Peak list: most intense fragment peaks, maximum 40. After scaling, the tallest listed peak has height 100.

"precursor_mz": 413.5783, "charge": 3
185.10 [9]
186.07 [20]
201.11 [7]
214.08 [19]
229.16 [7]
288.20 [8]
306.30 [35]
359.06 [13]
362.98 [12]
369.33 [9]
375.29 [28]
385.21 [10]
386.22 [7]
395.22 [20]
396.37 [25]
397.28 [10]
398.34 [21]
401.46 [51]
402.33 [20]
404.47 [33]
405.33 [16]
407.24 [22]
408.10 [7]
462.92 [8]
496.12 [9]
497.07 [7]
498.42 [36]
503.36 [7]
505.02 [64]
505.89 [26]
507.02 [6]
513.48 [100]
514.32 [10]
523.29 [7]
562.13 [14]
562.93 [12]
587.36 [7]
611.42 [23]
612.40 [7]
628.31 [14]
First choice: NVTAGANPILLR
Chance of being right: 99%
Modified residues: none
Formula: C54H95N17O16
Matched intensity: 35%
Bond coverage: 6 of 11
Protein: Chaperonin GroEL (groEL, Q18CT5)
Residues: 105-116
Neutral mass: 1237.713 Da
Order not shown by the fragments: N1-V2, G5-N7, P8-I9, L11-R12
Peak labels:
186.07: a2
201.11: y3++
214.08: b2
288.20: y2
386.22: b4
401.46: y3
462.92: y9++
513.48: y10++
611.42: y5
612.40: y5 M+1
628.31: b7

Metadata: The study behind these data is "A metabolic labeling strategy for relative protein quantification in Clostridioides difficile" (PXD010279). This sample is of Clostridioides difficile 630 origin. Digestion: trypsin. Spectra were recorded on LTQ Orbitrap Velos using CID fragmentation. Fragment m/z values are accurate only to about 0.5.